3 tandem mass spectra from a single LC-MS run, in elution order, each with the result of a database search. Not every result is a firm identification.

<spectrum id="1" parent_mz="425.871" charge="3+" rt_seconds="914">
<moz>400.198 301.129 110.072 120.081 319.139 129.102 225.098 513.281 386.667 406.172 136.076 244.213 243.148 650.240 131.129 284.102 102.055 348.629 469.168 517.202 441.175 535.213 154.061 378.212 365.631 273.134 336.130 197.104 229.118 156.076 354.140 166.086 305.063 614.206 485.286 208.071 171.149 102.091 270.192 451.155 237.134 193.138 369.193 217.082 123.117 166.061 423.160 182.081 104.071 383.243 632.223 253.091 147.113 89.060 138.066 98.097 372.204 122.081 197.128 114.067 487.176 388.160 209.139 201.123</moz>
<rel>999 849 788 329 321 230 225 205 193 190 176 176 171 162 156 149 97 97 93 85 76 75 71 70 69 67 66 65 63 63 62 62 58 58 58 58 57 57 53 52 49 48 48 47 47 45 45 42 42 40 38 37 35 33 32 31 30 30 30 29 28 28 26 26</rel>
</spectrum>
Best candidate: YHVILDESHY
Confidence: 99%
Matched intensity: 62%
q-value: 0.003
Observed mass: 1274.591 Da
Order not fixed by the main ion series: Y1-H2
Peak assignments:
400.20: b3
301.13: b2
110.07: imm(H)
319.14: y2
225.10: int(SH)
513.28: b4
406.17: y3
136.08: imm(Y)
650.24: y5
102.06: imm(E)
469.17: int(DESH)
517.20: y4-H2O
535.21: y4
273.13: a2
336.13: int(ESH-H2O)
197.10: int(SH-CO)
229.12: int(LD)
354.14: int(ESH)
485.29: a4
237.13: int(HV)
217.08: int(ES)
182.08: y1
372.20: a3
388.16: y3-H2O
209.14: int(HV-CO)
201.12: int(LD-CO)

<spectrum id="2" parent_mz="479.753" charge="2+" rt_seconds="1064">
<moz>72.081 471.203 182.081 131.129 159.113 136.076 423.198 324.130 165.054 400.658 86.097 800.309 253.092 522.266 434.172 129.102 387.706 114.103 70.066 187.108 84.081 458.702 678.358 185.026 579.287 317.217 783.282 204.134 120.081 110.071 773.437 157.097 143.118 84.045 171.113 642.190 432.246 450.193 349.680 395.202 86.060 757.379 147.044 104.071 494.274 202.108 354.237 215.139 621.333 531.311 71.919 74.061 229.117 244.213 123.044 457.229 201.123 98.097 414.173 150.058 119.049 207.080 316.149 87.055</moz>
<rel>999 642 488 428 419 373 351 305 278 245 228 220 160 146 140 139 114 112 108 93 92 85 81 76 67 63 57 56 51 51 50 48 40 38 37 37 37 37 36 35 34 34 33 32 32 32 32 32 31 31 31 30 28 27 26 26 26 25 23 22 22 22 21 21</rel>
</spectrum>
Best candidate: DHAVVVGVY
Confidence: 95%
Matched intensity: 39%
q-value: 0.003
Observed mass: 957.491 Da
Order not fixed by the main ion series: D1-H2
Peak assignments:
72.08: imm(V)
182.08: y1
136.08: imm(Y)
423.20: b4
324.13: b3
253.09: b2
522.27: b5
678.36: b7
110.07: imm(H)
395.20: a4
494.27: a5
621.33: b6

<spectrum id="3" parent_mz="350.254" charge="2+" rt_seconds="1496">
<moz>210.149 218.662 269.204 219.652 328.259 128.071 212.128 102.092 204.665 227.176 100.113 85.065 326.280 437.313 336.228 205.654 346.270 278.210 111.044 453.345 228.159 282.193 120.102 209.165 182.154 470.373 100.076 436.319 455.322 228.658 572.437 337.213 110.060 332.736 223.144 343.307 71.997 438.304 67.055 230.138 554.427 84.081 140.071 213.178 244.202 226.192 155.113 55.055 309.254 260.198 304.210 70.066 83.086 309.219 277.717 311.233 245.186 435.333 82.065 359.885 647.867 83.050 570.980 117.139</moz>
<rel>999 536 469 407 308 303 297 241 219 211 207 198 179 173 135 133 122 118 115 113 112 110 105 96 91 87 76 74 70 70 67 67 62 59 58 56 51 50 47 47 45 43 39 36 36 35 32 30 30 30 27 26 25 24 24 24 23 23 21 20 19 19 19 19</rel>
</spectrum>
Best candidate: none found
Observed mass: 698.493 Da

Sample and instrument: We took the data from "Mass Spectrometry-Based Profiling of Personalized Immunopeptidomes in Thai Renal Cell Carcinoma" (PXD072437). Sample source (organism): Homo sapiens. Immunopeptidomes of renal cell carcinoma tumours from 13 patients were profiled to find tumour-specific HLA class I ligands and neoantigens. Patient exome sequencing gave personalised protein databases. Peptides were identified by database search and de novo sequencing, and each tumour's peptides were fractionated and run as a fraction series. Sample details: material: kidney tumour tissue; clinical group: renal cell carcinoma; extract: HLA class I immunopeptides (W6/32 immunoprecipitation); fraction: 2. Digestion enzyme: none used. Instrument: Q Exactive HF.